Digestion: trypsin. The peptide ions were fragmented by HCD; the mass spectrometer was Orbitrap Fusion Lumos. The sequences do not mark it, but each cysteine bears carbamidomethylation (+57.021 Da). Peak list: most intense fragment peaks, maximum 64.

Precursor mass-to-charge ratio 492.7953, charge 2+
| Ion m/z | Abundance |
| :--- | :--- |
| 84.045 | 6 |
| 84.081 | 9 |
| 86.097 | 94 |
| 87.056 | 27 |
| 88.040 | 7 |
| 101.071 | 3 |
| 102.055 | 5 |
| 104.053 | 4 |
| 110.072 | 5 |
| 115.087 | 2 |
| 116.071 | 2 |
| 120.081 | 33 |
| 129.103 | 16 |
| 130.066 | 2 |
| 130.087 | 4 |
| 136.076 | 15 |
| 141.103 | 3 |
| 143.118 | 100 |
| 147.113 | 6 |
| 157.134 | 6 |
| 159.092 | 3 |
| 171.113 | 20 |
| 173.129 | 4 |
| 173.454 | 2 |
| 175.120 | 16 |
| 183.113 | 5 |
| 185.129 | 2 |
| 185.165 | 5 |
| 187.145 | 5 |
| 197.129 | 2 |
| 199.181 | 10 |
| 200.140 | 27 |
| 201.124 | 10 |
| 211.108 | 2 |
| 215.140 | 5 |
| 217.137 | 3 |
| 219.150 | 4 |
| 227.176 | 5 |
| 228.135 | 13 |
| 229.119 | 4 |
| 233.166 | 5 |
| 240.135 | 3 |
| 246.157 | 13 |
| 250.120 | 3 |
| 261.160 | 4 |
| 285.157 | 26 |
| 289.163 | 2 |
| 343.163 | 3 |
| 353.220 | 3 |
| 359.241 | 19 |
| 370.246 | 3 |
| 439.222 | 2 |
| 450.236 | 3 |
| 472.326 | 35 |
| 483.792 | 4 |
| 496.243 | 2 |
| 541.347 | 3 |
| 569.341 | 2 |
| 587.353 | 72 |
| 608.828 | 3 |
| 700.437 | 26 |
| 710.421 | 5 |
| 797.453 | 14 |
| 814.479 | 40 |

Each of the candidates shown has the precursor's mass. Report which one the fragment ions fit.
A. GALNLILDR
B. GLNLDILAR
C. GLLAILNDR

Choice B, GLNLDILAR. b and y ions matched: 1 for A, 9 for B and 3 for C.

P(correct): 99%
Ions assigned:
86.097: Imm-L/I
87.056: Imm-N
88.040: Imm-D
143.118: a2
157.134: internal-LA-CO
171.113: b2
175.120: y1
185.129: internal-LA
199.181: internal-IL-CO
200.140: internal-LN-CO
201.124: internal-LD-CO
227.176: internal-IL
228.135: internal-LN
229.119: internal-LD
246.157: y2
285.157: b3
343.163: internal-NLD
359.241: y3
472.326: y4
483.792: parent-H2O^2
496.243: b5-NH3
569.341: y5-H2O
587.353: y5
700.437: y6
797.453: y7-NH3
814.479: y7